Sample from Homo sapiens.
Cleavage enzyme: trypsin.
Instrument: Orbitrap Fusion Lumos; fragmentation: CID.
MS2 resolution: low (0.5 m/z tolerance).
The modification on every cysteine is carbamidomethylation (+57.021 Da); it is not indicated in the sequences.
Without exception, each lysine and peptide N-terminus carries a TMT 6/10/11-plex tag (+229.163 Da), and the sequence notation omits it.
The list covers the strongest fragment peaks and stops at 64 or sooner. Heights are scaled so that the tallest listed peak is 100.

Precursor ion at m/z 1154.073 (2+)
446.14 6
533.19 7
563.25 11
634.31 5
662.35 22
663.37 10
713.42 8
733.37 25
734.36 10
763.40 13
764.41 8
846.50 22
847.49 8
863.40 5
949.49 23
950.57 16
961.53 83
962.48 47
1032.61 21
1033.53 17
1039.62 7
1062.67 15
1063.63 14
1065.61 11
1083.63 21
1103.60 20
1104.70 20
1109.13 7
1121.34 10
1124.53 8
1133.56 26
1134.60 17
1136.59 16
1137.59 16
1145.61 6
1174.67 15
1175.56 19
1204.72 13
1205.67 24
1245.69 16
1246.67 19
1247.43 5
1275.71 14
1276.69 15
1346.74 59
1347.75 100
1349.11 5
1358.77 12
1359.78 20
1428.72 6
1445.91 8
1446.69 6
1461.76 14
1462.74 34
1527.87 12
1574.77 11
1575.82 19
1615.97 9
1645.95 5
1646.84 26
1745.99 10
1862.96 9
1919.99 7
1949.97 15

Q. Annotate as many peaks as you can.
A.
563.25	y4
763.40	y6 +AE
949.49	y8 +SV
1062.67	y9 +L
1133.56	y10 +A
1204.72	y11 +A
1275.71	y12 +A
1346.74	y13 +A
1461.76	y14 +D
1574.77	y15 +L
1645.95	y16 +A
446.14	b2 +ES
533.19	b3 +S
662.35	b4 +E
733.37	b5 +A
846.50	b6 +L
961.53	b7 +D
1032.61	b8 +A
1103.60	b9 +A
1174.67	b10 +A
1245.69	b11 +A
1358.77	b12 +L
1445.91	b13 +S
1615.97	b15 +VA
1428.72	b13-17
634.31	a4
663.37	b4 M+1
734.36	b5 M+1
764.41	y6 M+1
847.49	b6 M+1
950.57	y8 M+1
962.48	b7 M+1
1033.53	b8 M+1
1134.60	y10 M+1

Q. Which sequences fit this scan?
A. ESSEALDAAAALSVAECVER
Match confidence: 99%

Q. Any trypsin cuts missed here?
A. The peptide contains none.